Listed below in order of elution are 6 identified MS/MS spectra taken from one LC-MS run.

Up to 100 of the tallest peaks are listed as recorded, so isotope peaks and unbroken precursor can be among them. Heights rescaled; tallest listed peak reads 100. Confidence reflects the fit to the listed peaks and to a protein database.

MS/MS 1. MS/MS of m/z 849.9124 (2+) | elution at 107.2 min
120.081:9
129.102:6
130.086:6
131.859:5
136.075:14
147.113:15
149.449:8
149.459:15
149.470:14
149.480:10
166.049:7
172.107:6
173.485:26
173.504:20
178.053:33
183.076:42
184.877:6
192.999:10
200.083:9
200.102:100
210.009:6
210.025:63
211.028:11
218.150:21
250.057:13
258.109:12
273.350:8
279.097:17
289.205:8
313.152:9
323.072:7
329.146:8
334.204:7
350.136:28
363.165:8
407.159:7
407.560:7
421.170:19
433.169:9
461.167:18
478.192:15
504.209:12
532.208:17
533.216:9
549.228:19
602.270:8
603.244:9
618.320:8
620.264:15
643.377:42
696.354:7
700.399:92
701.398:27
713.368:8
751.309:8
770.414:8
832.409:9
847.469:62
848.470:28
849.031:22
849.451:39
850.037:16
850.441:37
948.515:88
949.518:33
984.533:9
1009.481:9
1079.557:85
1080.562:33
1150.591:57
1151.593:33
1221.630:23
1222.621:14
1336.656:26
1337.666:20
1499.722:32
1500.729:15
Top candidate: AQYDAAMTFGPSQIAK
Probability correct: 99%
PTMs: none | Molecular formula: C75H115N19O24S
Fragment annotation: 120.08 (F immonium) | 129.10 (y_1-H2O) | 130.09 (y_1-NH3) | 136.08 (Y immonium) | 147.11 (y_1) | 172.11 (a_2) | 183.08 (b_2-NH3) | 200.10 (b_2) | 218.15 (y_2) | 258.11 (internal DAA) | 279.10 (internal YD) | 313.15 (internal PSQ) | 350.14 (internal YDA) | 363.17 (b_3) | 407.16 (internal QYD) | 421.17 (internal YDAA) | 461.17 (b_4-NH3) | 478.19 (b_4) | 532.21 (b_5-NH3) | 533.22 (b_5-NH3 isotope) | 549.23 (b_5) | 603.24 (b_6-NH3) | 620.26 (b_6) | 643.38 (y_6) | 700.40 (y_7) | 701.40 (y_7 isotope) | 751.31 (b_7) | 847.47 (y_8) | 848.47 (y_8 isotope) | 948.52 (y_9) | 949.52 (y_9 isotope) | 1079.56 (y_10) | 1080.56 (y_10 isotope) | 1150.59 (y_11) | 1151.59 (y_11 isotope) | 1221.63 (y_12) | 1336.66 (y_13) | 1337.67 (y_13 isotope) | 1499.72 (y_14) | 1500.73 (y_14 isotope)

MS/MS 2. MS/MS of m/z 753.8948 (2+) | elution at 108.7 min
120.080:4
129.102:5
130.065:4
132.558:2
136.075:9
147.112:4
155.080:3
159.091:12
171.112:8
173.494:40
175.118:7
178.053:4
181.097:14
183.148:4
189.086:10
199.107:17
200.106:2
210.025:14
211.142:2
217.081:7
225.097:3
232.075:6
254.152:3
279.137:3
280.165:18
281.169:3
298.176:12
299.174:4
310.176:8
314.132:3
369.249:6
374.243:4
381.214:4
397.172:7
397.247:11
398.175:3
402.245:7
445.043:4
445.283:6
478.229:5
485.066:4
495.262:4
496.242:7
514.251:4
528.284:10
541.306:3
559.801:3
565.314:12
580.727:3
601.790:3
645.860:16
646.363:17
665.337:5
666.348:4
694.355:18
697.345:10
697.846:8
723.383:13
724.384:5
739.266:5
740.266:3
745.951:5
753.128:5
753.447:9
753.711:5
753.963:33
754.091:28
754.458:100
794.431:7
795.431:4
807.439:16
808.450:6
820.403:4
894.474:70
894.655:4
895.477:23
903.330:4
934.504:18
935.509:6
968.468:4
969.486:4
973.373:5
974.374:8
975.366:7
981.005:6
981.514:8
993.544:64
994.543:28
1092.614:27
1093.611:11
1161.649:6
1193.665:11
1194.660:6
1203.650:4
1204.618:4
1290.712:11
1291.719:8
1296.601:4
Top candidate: SEPTVVSLEYGVAR
Probability correct: 99%
PTMs: none | Molecular formula: C66H107N17O23
Fragment annotation: 136.08 (Y immonium) | 171.11 (internal VA) | 175.12 (y_1) | 181.10 (internal PT-H2O) | 189.09 (a_2) | 199.11 (internal PT) | 217.08 (b_2) | 280.17 (internal PTV-H2O) | 281.17 (internal PTV-H2O isotope) | 298.18 (internal PTV) | 314.13 (b_3) | 397.17 (b_4-H2O) | 397.25 (internal PTVV) | 398.18 (b_4-H2O isotope) | 402.25 (y_4) | 496.24 (b_5-H2O) | 514.25 (b_5) | 565.31 (y_5) | 645.86 (y_12²⁺) | 646.36 (y_12²⁺ isotope) | 694.36 (y_6) | 807.44 (y_7) | 808.45 (y_7 isotope) | 894.47 (y_8) | 895.48 (y_8 isotope) | 993.54 (y_9) | 994.54 (y_9 isotope) | 1092.61 (y_10) | 1093.61 (y_10 isotope) | 1193.67 (y_11) | 1194.66 (y_11 isotope) | 1290.71 (y_12) | 1291.72 (y_12 isotope)

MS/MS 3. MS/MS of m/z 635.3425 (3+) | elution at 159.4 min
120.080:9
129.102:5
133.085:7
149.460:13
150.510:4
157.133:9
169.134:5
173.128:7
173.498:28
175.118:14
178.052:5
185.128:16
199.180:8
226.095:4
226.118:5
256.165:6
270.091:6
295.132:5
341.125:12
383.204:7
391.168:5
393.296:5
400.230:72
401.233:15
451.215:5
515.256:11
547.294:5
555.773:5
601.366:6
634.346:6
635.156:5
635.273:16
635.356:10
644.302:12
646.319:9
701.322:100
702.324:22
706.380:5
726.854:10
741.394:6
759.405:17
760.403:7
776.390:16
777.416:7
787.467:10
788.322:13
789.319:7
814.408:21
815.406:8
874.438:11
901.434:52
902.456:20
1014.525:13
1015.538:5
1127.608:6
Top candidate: LAAAYSSILLSLGEDPQR
Probability correct: 99%
PTMs: none | Molecular formula: C84H138N22O28
Fragment annotation: 157.13 (a_2) | 175.12 (y_1) | 185.13 (b_2) | 226.12 (internal PQ) | 256.17 (b_3) | 383.20 (y_3-NH3) | 400.23 (y_3) | 401.23 (y_3 isotope) | 451.22 (y_8²⁺) | 515.26 (y_4) | 644.30 (y_5) | 646.32 (b_7-H2O) | 701.32 (y_6) | 702.32 (y_6 isotope) | 759.41 (b_8-H2O) | 760.40 (b_8-H2O isotope) | 777.42 (b_8) | 814.41 (y_7) | 815.41 (y_7 isotope) | 901.43 (y_8) | 1014.53 (y_9) | 1127.61 (y_10)

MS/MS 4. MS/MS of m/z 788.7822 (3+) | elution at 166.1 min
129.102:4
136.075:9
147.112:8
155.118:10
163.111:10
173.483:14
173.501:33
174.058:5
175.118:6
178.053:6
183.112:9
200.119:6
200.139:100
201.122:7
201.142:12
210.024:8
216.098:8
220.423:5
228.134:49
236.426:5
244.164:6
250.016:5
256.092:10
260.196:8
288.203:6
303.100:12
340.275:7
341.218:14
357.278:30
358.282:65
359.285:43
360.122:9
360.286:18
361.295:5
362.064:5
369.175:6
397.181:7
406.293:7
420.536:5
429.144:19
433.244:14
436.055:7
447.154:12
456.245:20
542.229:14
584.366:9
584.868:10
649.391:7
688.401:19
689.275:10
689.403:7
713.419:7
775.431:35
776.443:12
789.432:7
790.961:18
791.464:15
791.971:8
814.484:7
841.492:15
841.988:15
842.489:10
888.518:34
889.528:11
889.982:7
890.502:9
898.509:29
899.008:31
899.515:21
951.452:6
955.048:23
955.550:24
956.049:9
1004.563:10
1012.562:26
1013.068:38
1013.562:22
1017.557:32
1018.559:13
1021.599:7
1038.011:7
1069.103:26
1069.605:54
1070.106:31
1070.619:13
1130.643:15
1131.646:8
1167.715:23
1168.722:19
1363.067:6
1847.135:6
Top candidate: NILDINTGVQEPPRPLFSLIK
Probability correct: 90%
PTMs: none | Molecular formula: C108H178N28O31
Fragment annotation: 129.10 (y_1-H2O) | 147.11 (y_1) | 200.14 (a_2) | 201.14 (a_2 isotope) | 228.13 (b_2) | 260.20 (y_2) | 341.22 (b_3) | 456.25 (b_4) | 584.37 (y_10²⁺) | 584.87 (y_10²⁺ isotope) | 790.96 (y_14²⁺) | 791.46 (y_14²⁺ isotope) | 791.97 (y_14²⁺ 2nd isotope) | 841.49 (y_15²⁺) | 841.99 (y_15²⁺ isotope) | 842.49 (y_15²⁺ 2nd isotope) | 898.51 (y_16²⁺) | 899.01 (y_16²⁺ isotope) | 899.52 (y_16²⁺ 2nd isotope) | 955.05 (y_17²⁺) | 955.55 (y_17²⁺ isotope) | 956.05 (y_17²⁺ 2nd isotope) | 1012.56 (y_18²⁺) | 1013.07 (y_18²⁺ isotope) | 1013.56 (y_18²⁺ 2nd isotope) | 1069.10 (y_19²⁺) | 1069.61 (y_19²⁺ isotope) | 1070.11 (y_19²⁺ 2nd isotope) | 1167.72 (y_10) | 1168.72 (y_10 isotope)

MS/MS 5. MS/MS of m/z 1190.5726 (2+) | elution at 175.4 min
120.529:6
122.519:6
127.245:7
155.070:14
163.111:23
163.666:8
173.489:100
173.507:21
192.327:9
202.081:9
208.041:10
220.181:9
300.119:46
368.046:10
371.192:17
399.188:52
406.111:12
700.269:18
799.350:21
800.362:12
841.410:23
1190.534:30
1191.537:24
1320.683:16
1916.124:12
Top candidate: [Acetyl]-AADVEGDVYVLVEHPFEYTGK
Probability correct: 90%
PTMs: acetylation on the N-terminus | Molecular formula: C109H158N24O36
Fragment annotation: 300.12 (b_3) | 371.19 (a_4) | 399.19 (b_4) | 799.35 (b_8) | 841.41 (y_7)

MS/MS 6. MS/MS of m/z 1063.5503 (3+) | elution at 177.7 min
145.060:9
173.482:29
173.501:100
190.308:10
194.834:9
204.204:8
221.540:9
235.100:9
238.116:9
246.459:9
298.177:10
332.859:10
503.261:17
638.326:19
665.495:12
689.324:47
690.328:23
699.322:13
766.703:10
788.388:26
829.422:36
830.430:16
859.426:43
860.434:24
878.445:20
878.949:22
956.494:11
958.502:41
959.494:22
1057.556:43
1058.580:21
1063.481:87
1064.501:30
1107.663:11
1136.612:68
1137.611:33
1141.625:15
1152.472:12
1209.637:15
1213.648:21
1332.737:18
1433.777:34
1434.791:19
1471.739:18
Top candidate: [Gln->pyro-Glu]-QGLYDRLPPLPVTPGMEGAGVVVAVGEGVGDR
Probability correct: 90%
PTMs: cyclisation to pyroglutamate on the N-terminus | Molecular formula: C141H226N38O44S
Fragment annotation: 298.18 (internal PVT) | 503.26 (y_5) | 689.32 (y_7) | 690.33 (y_7 isotope) | 699.32 (b_6-NH3) | 788.39 (y_8) | 829.42 (b_7) | 830.43 (b_7 isotope) | 859.43 (y_9) | 860.43 (y_9 isotope) | 878.45 (y_19²⁺) | 878.95 (y_19²⁺ isotope) | 958.50 (y_10) | 1057.56 (y_11) | 1136.61 (b_10) | 1137.61 (b_10 isotope) | 1213.65 (y_13) | 1332.74 (b_12) | 1433.78 (b_13) | 1434.79 (b_13 isotope)

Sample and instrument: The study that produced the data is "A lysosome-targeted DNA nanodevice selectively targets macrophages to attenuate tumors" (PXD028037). The sample was obtained from Mus musculus. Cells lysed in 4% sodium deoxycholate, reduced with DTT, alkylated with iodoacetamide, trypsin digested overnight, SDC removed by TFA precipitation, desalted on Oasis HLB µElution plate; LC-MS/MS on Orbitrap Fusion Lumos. Protein digestion was performed with trypsin. Acquired on Orbitrap Fusion Lumos with HCD.